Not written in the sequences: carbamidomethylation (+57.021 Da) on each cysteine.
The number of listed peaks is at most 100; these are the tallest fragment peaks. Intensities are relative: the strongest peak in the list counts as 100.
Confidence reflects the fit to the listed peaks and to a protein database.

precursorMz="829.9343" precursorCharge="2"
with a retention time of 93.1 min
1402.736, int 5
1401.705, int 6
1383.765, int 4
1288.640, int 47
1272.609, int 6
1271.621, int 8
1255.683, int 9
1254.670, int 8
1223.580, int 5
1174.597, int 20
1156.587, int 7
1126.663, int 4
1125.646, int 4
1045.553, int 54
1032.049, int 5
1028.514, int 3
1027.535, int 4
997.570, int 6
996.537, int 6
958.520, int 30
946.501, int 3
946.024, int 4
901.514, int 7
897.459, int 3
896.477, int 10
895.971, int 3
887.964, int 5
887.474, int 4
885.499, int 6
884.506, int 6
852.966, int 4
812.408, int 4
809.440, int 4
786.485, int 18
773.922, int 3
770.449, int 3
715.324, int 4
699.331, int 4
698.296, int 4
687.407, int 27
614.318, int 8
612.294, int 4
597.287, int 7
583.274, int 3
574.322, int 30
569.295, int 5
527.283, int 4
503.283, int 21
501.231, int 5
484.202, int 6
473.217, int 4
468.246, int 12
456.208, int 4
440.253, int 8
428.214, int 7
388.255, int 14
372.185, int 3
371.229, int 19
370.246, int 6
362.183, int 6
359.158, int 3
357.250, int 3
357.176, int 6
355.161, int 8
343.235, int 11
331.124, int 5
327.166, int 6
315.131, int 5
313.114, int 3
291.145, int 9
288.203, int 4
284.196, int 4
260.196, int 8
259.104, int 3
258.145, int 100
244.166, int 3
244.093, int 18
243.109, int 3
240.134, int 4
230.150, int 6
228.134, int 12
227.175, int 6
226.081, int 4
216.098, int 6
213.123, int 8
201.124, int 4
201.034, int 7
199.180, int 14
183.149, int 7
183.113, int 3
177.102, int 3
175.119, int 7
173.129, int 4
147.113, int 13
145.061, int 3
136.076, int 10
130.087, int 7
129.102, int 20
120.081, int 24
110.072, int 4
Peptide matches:
  SGLINESGDVLADQIK 99%
Chemical formula: C70H119N19O27
Intensity explained: 63%
Backbone bonds with an ion: 12 of 15
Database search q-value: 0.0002
Neutral mass: 1657.854 Da
Stretches of unproven order: S1-G2, G8-V10
Peak assignments:
m/z 129.102: y1-H2O
m/z 130.087: y1-NH3
m/z 145.061: b2
m/z 147.113: y1
m/z 199.180: LI-CO internal
m/z 216.098: NE-CO internal
m/z 226.081: NE-H2O internal
m/z 227.175: LI internal
m/z 228.134: IN internal
m/z 230.150: a3
m/z 240.134: b3-H2O
m/z 244.093: NE internal
m/z 258.145: b3
m/z 260.196: y2
m/z 284.196: GLI internal
m/z 313.114: NES-H2O internal
m/z 315.131: ADQ internal
m/z 331.124: NES internal
m/z 343.235: a4
m/z 357.176: INE internal
m/z 359.158: SGDV internal
m/z 370.246: y3-H2O
m/z 371.229: b4
m/z 388.255: y3
m/z 428.214: LADQ internal
m/z 468.246: b5-NH3
m/z 503.283: y4
m/z 574.322: y5
m/z 597.287: b6-NH3
m/z 614.318: b6
m/z 687.407: y6
m/z 958.520: y9
m/z 1027.535: y10-H2O
m/z 1045.553: y10
m/z 1156.587: b12
m/z 1174.597: y11
m/z 1271.621: b13
m/z 1288.640: y12

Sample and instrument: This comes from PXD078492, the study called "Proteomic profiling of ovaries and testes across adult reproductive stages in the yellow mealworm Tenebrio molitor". organism=Tenebrio molitor. Sample details: material: ovary; time: 1 days post-eclosion. Proteins were proteolysed with trypsin. The measurements used Q Exactive HF as the mass spectrometer and HCD for fragmentation.